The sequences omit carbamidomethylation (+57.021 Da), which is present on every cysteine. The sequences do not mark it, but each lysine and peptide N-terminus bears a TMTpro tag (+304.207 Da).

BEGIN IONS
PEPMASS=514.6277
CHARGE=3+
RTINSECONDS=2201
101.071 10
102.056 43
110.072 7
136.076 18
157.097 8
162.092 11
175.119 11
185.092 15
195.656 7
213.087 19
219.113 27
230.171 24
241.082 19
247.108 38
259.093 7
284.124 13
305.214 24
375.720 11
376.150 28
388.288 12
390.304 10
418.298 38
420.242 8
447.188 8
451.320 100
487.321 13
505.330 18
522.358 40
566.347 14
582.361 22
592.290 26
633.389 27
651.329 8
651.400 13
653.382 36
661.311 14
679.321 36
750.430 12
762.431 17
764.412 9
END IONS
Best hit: ISQEEEAK
P(correct): 99%
Elemental formula: C54[13C]14H114N12[15N]4O23
Monoisotopic mass: 1540.8594 Da
Precursor error: +1.2 ppm
Intensity explained: 43%
Bonds covered: 7 of 7
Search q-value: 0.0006
What each peak is: y1 = 451.320, y2 = 522.358, y3 = 651.400, b1 = 418.298, b2 = 505.330, b3 = 633.389, b4 = 762.431, b2-18 = 487.321, a1 = 390.304, imm Q = 101.071, imm E = 102.056, intact tag = 305.214

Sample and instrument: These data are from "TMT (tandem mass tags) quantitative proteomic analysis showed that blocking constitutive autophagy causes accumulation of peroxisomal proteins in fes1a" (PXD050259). This sample is of Arabidopsis thaliana origin. Proteolysis was carried out with trypsin. Which instrument and fragmentation? Q Exactive HF and HCD.